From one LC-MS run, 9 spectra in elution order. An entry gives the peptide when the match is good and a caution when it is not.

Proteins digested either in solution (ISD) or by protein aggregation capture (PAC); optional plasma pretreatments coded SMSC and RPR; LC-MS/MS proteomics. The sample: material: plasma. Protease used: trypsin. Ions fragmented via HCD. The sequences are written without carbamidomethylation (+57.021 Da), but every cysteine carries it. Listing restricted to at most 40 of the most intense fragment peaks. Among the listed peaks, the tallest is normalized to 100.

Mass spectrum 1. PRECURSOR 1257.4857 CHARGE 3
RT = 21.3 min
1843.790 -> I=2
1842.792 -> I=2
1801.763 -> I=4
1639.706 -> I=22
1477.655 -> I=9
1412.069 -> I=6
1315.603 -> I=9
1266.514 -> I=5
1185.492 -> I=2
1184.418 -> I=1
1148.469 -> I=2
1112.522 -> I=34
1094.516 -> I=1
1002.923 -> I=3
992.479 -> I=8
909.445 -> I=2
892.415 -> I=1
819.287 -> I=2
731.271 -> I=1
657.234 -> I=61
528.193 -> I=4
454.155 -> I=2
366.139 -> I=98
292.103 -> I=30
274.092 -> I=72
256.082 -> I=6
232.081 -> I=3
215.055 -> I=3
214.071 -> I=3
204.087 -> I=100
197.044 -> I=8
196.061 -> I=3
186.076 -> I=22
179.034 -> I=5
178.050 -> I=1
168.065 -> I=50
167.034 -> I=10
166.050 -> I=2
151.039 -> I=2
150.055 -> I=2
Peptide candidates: unassigned
Precursor neutral mass: 3769.435 Da

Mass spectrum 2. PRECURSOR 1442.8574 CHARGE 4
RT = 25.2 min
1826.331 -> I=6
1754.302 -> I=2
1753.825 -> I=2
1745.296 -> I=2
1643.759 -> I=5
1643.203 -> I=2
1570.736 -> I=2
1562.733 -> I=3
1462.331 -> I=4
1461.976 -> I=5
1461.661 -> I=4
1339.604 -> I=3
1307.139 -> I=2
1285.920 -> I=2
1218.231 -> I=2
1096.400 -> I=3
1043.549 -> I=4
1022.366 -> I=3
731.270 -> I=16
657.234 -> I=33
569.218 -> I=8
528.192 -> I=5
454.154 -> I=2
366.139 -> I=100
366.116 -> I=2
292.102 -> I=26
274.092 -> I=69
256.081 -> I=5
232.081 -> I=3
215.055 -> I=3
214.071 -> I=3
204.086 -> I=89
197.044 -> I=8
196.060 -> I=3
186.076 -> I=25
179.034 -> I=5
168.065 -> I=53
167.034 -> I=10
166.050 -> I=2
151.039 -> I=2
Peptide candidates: unidentified
Precursor neutral mass: 5767.400 Da

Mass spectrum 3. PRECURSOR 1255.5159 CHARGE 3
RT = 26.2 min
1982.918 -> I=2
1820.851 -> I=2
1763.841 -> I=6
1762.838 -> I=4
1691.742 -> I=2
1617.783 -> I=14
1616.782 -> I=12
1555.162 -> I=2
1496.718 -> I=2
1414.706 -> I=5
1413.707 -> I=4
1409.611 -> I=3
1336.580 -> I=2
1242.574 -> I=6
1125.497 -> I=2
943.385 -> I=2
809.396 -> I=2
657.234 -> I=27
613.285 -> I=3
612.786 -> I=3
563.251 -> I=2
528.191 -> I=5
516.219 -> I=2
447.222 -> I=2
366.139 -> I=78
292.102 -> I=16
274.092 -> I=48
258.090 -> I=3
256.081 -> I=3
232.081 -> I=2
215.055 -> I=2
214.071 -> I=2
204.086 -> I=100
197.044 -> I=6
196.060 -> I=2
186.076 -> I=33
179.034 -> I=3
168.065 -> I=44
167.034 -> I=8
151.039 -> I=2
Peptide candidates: no peptide assigned
Precursor neutral mass: 3763.526 Da

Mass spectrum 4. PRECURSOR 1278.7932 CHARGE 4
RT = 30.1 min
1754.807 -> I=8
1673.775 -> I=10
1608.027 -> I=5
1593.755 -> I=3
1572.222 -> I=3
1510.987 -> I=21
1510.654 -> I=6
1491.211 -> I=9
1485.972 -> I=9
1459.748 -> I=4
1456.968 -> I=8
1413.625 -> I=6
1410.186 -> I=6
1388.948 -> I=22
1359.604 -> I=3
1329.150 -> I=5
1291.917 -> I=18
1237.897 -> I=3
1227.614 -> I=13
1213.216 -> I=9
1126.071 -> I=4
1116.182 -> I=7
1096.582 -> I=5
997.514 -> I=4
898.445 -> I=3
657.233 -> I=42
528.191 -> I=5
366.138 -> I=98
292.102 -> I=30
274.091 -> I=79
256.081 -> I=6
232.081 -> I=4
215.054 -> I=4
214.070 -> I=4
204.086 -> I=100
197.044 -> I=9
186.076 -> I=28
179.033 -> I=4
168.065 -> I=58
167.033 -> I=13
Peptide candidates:
#1 KEGYSN[Glycan:HexNAc5Hex6NeuAc3]ISYIVVNHQGISSR (0.90)
PTMs: an N-glycan of composition HexNAc5Hex6NeuAc3 on N6; Elemental formula: C207H331N37O111; Share of listed intensity explained: 73%; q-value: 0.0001; Precursor neutral mass: 5111.144 Da
Peak annotations:
1754.807 -> I=8 = ?
1673.775 -> I=10 = ?
1608.027 -> I=5 = ?
1593.755 -> I=3 = ?
1572.222 -> I=3 = Y5²⁺
1510.987 -> I=21 = ?
1510.654 -> I=6 = ?
1491.211 -> I=9 = Y4²⁺
1485.972 -> I=9 = ?
1459.748 -> I=4 = y13
1456.968 -> I=8 = ?
1413.625 -> I=6 = ?
1410.186 -> I=6 = Y3²⁺
1388.948 -> I=22 = ?
1359.604 -> I=3 = ?
1329.150 -> I=5 = Y2²⁺
1291.917 -> I=18 = ?
1237.897 -> I=3 = ?
1227.614 -> I=13 = Y1²⁺
1213.216 -> I=9 = ?
1126.071 -> I=4 = Y0²⁺
1116.182 -> I=7 = ?
1096.582 -> I=5 = y10
997.514 -> I=4 = y9
898.445 -> I=3 = y8
657.233 -> I=42 = oxonium HexHexNAcNeuAc
528.191 -> I=5 = oxonium Hex2HexNAc
366.138 -> I=98 = oxonium HexHexNAc
292.102 -> I=30 = oxonium NeuAc
274.091 -> I=79 = oxonium NeuAc-H2O
256.081 -> I=6 = ?
232.081 -> I=4 = ?
215.054 -> I=4 = ?
214.070 -> I=4 = ?
204.086 -> I=100 = oxonium HexNAc
197.044 -> I=9 = ?
186.076 -> I=28 = oxonium HexNAc-H2O
179.033 -> I=4 = ?
168.065 -> I=58 = oxonium HexNAc-2H2O
167.033 -> I=13 = ?

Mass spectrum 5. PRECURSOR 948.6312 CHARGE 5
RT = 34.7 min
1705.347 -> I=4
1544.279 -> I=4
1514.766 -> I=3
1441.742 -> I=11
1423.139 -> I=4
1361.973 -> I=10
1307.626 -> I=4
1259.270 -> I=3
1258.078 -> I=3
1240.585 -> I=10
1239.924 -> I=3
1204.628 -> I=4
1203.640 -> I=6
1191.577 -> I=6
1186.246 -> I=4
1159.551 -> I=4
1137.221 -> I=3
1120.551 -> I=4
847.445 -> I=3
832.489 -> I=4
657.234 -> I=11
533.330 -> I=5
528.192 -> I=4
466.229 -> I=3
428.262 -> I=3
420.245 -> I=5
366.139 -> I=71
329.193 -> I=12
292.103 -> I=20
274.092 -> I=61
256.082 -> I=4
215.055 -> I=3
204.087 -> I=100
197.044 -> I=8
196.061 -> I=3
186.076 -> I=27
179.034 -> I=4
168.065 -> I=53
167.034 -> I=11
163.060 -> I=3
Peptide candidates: unidentified
Precursor neutral mass: 4738.120 Da

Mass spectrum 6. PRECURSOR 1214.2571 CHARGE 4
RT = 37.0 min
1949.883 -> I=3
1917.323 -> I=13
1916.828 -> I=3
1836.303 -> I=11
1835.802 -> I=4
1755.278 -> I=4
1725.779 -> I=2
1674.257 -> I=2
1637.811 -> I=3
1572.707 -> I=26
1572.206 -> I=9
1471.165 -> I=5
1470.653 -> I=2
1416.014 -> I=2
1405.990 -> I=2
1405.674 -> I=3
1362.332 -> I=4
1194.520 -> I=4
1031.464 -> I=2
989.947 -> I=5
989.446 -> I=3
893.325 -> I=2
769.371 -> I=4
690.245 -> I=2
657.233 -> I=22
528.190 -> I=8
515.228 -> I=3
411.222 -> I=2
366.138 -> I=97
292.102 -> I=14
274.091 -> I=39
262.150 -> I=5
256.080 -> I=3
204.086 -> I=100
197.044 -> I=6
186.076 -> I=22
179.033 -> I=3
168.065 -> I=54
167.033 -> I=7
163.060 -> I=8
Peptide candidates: no reliable match
Precursor neutral mass: 4852.999 Da

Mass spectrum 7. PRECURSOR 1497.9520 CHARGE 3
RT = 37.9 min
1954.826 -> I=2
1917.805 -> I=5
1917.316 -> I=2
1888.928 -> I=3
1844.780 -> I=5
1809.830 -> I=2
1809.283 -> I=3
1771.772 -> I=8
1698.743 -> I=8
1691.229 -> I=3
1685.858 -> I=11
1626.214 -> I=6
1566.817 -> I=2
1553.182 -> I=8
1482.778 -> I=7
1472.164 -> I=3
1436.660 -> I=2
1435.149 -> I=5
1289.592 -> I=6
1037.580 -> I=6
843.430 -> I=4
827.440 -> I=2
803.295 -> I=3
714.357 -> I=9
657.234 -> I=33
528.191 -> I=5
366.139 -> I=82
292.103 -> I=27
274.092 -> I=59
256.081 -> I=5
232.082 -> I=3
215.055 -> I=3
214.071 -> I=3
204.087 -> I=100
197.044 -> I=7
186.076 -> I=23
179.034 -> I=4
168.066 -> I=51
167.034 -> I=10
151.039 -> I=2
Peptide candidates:
#1 N[Glycan:HexNAc5Hex6Fuc1NeuAc3]LSMPLLPADFHK selected as M+2 (0.90)
PTMs: an N-glycan of composition HexNAc5Hex6Fuc1NeuAc3 on N1; Elemental formula: C183H293N25O101S; Share of listed intensity explained: 79%; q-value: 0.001; Precursor neutral mass: 4490.834 Da (M+2 peak)
Peak annotations:
1954.826 -> I=2 = ?
1917.805 -> I=5 = ?
1917.316 -> I=2 = ?
1888.928 -> I=3 = Y2
1844.780 -> I=5 = ?
1809.830 -> I=2 = ?
1809.283 -> I=3 = ?
1771.772 -> I=8 = ?
1698.743 -> I=8 = ?
1691.229 -> I=3 = ?
1685.858 -> I=11 = Y1
1626.214 -> I=6 = ?
1566.817 -> I=2 = ?
1553.182 -> I=8 = ?
1482.778 -> I=7 = Y0
1472.164 -> I=3 = ?
1436.660 -> I=2 = ?
1435.149 -> I=5 = ?
1289.592 -> I=6 = ?
1037.580 -> I=6 = y9
843.430 -> I=4 = Y1²⁺
827.440 -> I=2 = y7
803.295 -> I=3 = ?
714.357 -> I=9 = y6
657.234 -> I=33 = oxonium HexHexNAcNeuAc
528.191 -> I=5 = oxonium Hex2HexNAc
366.139 -> I=82 = oxonium HexHexNAc
292.103 -> I=27 = oxonium NeuAc
274.092 -> I=59 = oxonium NeuAc-H2O
256.081 -> I=5 = ?
232.082 -> I=3 = ?
215.055 -> I=3 = ?
214.071 -> I=3 = ?
204.087 -> I=100 = oxonium HexNAc
197.044 -> I=7 = ?
186.076 -> I=23 = oxonium HexNAc-H2O
179.034 -> I=4 = ?
168.066 -> I=51 = oxonium HexNAc-2H2O
167.034 -> I=10 = ?
151.039 -> I=2 = ?

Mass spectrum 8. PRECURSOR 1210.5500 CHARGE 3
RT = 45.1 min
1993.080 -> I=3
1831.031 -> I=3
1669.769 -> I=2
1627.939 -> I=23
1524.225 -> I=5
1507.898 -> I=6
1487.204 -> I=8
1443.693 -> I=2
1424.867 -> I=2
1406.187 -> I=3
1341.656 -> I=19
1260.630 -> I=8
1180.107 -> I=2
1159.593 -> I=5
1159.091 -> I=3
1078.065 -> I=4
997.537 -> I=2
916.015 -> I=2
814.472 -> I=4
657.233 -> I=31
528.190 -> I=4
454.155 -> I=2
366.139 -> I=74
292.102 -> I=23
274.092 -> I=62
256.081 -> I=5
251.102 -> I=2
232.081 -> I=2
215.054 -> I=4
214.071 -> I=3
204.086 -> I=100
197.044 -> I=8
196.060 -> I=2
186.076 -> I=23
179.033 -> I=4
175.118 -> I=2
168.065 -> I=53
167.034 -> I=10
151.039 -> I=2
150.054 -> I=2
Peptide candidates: unidentified
Precursor neutral mass: 3628.628 Da

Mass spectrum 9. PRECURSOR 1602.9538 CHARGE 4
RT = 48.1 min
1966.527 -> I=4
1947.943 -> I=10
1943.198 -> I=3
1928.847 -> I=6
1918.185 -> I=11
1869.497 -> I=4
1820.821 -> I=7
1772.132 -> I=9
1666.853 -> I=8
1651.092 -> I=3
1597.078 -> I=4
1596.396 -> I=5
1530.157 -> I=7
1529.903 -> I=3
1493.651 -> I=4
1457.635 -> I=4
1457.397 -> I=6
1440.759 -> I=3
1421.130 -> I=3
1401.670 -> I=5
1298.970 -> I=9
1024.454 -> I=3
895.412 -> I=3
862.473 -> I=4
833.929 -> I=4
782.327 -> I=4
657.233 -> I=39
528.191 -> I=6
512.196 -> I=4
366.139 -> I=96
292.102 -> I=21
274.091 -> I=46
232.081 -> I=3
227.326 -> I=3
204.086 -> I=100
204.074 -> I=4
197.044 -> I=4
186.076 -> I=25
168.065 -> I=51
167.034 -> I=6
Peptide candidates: no confident match
Precursor neutral mass: 6407.786 Da